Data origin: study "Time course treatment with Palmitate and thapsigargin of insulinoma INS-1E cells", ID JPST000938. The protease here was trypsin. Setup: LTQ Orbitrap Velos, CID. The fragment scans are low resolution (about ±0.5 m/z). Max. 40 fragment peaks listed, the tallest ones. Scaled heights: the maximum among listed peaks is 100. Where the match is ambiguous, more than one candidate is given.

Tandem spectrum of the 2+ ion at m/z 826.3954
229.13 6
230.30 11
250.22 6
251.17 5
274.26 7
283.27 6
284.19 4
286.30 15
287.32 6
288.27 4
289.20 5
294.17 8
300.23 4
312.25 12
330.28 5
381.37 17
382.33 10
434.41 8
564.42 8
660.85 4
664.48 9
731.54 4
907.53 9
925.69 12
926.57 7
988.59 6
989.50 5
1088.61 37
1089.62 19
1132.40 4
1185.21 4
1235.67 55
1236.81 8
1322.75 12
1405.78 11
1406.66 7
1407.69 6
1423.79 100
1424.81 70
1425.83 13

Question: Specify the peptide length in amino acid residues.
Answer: 11 residues.

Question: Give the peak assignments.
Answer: 229.13 y2 +PL | 330.28 y3 +T | 564.42 y5 +FS | 988.59 y8 +C[Carbamidomethyl]TY | 434.41 b1 +[iTRAQ8plex]-E | 664.48 b3 +TE | 925.69 b5 +C[Carbamidomethyl]T | 1088.61 b6 +Y | 1235.67 b7 +F | 1322.75 b8 +S | 1423.79 b9 +T | 312.25 y3-18 | 907.53 b5-18 | 1405.78 b9-18 | 926.57 b5+i | 1089.62 b6+i | 1236.81 b7+i | 1406.66 b9-18+i | 1424.81 b9+i

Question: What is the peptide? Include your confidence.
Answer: [iTRAQ8plex]-ETEC[Carbamidomethyl]TYFSTPL
ID confidence: 0.99

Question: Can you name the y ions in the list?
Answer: y2, y3, y5 and y8.

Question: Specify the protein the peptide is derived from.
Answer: Malate dehydrogenase, mitochondrial (Mdh2, P04636, Rattus norvegicus), residues 282 to 292; number of other genes with the same peptide: 1.